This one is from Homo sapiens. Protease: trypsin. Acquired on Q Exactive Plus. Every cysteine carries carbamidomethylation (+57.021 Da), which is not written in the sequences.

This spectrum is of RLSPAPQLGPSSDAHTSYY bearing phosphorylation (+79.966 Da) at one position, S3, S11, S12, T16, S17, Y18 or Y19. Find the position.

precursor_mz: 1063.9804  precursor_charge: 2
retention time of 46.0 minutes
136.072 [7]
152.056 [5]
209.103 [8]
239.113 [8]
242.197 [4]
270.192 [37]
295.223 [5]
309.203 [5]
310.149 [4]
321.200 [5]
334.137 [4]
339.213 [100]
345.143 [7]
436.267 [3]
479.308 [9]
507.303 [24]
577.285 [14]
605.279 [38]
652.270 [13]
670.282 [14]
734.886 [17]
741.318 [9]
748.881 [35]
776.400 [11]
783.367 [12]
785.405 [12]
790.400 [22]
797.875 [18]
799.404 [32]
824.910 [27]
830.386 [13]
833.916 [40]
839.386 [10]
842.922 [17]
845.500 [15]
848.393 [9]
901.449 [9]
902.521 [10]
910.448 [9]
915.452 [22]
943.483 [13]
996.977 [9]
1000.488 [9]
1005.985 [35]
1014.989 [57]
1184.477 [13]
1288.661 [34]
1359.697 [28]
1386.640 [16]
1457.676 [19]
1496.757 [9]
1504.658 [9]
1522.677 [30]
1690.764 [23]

S3 accounts for b5 at 605.279, y14 at 1522.677 and y16 at 1690.764, which S11 cannot do. The modification must be on S3, not on S12, to fit b5 at 605.279, y14 at 1522.677 and y16 at 1690.764. On the basis of b5 at 605.279, y14 at 1522.677 and y16 at 1690.764, the site that fits is S3, not T16. The modification sits at S3, so the peptide is RLS(+79.97)PAPQLGPSSDAHTSYY.

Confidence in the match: confident
Assigned peaks:
209.10,internal AH
239.11,internal HT
242.20,a2
270.19,b2
310.15,internal AHT
339.21,b3-H3PO4
345.14,y2
436.27,b4-H3PO4
507.30,b5-H3PO4
577.29,a5
605.28,b5
652.27,y5-H2O
670.28,y5
741.32,y6
748.88,b15-H3PO4++
797.88,b15++
799.40,b16-H3PO4++
830.39,b7
839.39,b16-H2O++
842.92,b17-H3PO4++
845.50,b8-H3PO4
848.39,b16++
902.52,b9-H3PO4
943.48,b8
1000.49,b9
1014.99,p-H3PO4++
1184.48,y11
1288.66,b13-H3PO4
1359.70,b14-H3PO4
1386.64,b13
1457.68,b14
1496.76,b15-H3PO4
1504.66,y14-H2O
1522.68,y14
1690.76,y16